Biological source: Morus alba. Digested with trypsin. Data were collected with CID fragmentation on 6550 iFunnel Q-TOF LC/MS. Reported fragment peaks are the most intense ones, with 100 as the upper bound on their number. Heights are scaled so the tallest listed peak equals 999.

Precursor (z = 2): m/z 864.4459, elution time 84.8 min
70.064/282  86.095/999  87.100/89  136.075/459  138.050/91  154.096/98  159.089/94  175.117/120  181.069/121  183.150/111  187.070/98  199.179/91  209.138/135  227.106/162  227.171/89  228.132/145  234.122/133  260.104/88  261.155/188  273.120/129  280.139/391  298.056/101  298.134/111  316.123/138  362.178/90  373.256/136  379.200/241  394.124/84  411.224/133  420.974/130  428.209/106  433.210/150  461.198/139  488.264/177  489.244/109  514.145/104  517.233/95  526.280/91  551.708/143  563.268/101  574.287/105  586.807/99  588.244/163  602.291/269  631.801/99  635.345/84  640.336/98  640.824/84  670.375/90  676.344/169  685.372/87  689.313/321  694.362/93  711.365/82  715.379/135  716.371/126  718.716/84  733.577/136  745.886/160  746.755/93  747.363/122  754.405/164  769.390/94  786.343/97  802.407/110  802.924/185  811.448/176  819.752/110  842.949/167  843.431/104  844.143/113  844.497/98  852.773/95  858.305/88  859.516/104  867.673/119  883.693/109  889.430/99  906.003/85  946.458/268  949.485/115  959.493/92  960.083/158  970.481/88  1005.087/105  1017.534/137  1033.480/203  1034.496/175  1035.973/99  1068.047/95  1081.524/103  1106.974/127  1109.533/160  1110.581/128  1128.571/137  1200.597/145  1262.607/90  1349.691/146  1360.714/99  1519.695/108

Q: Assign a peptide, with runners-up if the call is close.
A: (carb)-HVVFGQVLEGMDVVR
Estimated confidence: 0.85
Other possibilities: something else [0.15]

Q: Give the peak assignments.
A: y1 at 175.117 | y3 at 373.256 | y6 at 676.344 | y9 at 1017.534 | y12 at 1349.691 | b1 at 181.069 | b2 at 280.139 | b4 at 526.280 | b6 at 711.365 | y5-NH3 at 602.291 | y10-NH3 at 1128.571 | y13-NH3^2 at 716.371 | imm(L/I) at 86.095 | imm(L/I) 13C at 87.100

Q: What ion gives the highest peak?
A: The peak at m/z 86.095 is the ion imm(L/I), which here means the immonium ion of leucine or isoleucine.